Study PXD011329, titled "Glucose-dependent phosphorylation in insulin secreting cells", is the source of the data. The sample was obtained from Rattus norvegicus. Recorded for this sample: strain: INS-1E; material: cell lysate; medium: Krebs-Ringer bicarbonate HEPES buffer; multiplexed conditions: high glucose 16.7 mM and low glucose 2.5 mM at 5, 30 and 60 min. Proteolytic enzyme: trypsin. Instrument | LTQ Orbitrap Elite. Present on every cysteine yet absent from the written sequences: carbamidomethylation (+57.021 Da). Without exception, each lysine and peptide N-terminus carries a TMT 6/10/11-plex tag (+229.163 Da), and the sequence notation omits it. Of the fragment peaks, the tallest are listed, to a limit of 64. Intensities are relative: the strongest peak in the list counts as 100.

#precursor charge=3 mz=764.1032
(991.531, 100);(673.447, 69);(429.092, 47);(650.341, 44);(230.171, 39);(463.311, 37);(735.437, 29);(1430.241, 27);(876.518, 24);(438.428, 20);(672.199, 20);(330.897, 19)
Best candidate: FASDLIDPVTLDTPLSK (0.90)
Calculated mass: 2289.2874 Da; Precursor error: +0.2 ppm; Bond coverage: 5 of 16; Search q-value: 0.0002; Neutral mass: 2289.288 Da
Peak labels: whole tag 230.171; y(2) 463.311; b(4) 650.341; y(4) 673.447; b(6) 876.518; b(7) 991.531